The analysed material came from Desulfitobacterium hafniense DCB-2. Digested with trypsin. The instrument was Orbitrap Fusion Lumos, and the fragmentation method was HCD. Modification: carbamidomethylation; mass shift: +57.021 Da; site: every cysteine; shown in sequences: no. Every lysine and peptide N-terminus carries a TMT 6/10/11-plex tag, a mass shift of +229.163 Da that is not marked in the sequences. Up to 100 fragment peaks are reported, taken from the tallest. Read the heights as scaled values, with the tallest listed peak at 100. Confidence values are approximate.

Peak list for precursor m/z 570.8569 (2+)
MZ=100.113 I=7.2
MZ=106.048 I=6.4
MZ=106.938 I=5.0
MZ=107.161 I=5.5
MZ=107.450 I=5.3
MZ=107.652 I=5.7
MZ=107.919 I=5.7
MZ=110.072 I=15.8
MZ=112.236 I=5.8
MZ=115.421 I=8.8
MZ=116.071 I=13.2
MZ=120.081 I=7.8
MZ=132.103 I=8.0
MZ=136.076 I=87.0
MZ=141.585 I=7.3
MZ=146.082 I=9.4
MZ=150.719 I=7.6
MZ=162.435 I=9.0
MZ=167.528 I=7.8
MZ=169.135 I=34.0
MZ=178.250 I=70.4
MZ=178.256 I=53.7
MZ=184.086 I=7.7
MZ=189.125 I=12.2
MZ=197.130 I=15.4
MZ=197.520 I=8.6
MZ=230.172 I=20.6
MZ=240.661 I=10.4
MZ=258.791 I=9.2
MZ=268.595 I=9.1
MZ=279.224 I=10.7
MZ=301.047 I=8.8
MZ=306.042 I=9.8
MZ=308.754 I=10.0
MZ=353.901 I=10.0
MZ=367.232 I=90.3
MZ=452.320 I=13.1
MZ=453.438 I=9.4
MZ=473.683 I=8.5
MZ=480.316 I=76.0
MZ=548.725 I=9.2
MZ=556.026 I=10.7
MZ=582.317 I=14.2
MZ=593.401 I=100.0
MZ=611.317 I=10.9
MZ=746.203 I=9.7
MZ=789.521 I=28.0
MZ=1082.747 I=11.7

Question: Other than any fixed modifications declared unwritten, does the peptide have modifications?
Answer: No modifications to list.

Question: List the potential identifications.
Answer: HILPVYGL
Est. probability: 98%

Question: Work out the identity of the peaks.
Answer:
593.401 → b3
367.232 → b1
136.076 → immonium Y
480.316 → b2
169.135 → internal PV-CO
789.521 → b5
230.172 → whole tag
110.072 → immonium H
197.130 → internal PV
452.320 → a2
189.125 → y2
132.103 → y1

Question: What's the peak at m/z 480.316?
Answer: At m/z 480.316: b2, corresponding to the first 2 residues (HI), charge 1+.

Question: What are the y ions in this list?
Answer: y1 and y2.

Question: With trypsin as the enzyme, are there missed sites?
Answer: Count: 0.

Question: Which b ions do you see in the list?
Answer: b1, b2, b3 and b5.